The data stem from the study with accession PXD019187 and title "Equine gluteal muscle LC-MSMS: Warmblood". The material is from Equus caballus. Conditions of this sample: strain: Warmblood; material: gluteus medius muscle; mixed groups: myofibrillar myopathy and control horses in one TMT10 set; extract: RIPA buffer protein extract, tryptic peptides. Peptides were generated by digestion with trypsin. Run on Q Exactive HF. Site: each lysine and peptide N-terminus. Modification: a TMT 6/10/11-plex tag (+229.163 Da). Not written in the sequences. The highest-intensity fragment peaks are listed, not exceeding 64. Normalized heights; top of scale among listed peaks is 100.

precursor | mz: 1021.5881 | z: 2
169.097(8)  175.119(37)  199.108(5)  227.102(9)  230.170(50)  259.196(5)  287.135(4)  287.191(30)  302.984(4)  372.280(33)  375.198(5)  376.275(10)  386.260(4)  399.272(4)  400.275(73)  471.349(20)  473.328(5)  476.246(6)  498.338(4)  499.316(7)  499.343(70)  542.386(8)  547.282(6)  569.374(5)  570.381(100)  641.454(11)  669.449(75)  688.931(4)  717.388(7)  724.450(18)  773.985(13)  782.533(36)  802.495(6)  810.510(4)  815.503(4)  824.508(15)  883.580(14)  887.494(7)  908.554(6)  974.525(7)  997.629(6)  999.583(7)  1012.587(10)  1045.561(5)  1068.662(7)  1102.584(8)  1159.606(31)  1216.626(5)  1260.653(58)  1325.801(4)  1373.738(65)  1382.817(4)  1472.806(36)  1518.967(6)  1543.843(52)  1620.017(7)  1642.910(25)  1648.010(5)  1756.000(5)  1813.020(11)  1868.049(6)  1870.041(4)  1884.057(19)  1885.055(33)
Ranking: {"GLVAVITGGASGLGLATAER": "almost certain, 99%"}
PTMs: only the fixed ones | Precursor mass error: -5.8 ppm | Share of listed intensity explained: 80% | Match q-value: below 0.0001 | Order taken from the database: G12-L13, A18-E19
Identified fragments: 570.381 is b(4) | 669.449 is b(5) | 400.275 is b(2) | 499.343 is b(3) | 1373.738 is y(15) | 1260.653 is y(14) | 1543.843 is y(17) | 230.170 is tag ion | 175.119 is y(1) | 1472.806 is y(16) | 782.533 is b(6) | 372.280 is a(2) | 1159.606 is y(13) | 287.191 is b(1) | 1642.910 is y(18) | 471.349 is a(3) | 883.580 is b(7) | 641.454 is a(5) | 1012.587 is prec-H2O++ | 1102.584 is y(12) | 542.386 is a(4) | 974.525 is y(10) | 1068.662 is b(10) | 887.494 is y(9) | 717.388 is y(7) | 476.246 is y(4) | 997.629 is b(9) | 547.282 is y(5) | 1756.000 is y(19) | 259.196 is a(1) | 375.198 is y(3) | 1045.561 is y(11) | 1325.801 is b(13) | 287.135 is y(2)-NH3 | 1382.817 is b(14)